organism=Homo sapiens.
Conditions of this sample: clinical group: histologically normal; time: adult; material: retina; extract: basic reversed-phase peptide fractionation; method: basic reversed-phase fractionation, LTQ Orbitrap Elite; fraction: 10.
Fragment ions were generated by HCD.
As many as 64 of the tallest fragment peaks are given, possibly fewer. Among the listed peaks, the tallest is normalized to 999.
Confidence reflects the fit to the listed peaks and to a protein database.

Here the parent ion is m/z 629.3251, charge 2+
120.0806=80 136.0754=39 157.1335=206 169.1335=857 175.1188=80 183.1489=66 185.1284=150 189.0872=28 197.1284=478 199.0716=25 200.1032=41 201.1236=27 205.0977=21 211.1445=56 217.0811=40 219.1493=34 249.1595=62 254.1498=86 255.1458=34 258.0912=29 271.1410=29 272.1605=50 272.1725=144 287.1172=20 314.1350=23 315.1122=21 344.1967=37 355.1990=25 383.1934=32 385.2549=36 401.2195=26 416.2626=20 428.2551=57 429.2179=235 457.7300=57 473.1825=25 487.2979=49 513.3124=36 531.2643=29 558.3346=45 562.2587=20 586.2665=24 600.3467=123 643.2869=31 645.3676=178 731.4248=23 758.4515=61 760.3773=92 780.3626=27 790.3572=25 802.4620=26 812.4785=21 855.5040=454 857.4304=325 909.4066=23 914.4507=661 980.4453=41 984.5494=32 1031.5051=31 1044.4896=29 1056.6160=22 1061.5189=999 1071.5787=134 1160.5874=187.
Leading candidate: PVFGPC(cam)SQLPR, high
Modifications: carbamidomethylation on C6 | Mass error: +1.6 ppm | Share of listed intensity explained: 68% | Protein match: Retinaldehyde-binding protein 1 (RLBP1, P12271) | Organism: Homo sapiens | Neutral mass: 1256.636 Da
What each peak is:
ion	m/z
immonium F	120.0806
a2	169.1335
y1	175.1188
internal LP-CO	183.1489
b2	197.1284
internal FG	205.0977
internal LP	211.1445
y2-NH3	255.1458
internal PC(cam)	258.0912
y2	272.1725
internal GPC(cam)	315.1122
b3	344.1967
y3	385.2549
b4	401.2195
y7²⁺	429.2179
y8²⁺	457.7300
internal PC(cam)SQ	473.1825
y4	513.3124
y9²⁺	531.2643
internal PC(cam)SQL	586.2665
y5	600.3467
y6	760.3773
y7	857.4304
y8	914.4507
y9-NH3	1044.4896
y9	1061.5189
y10	1160.5874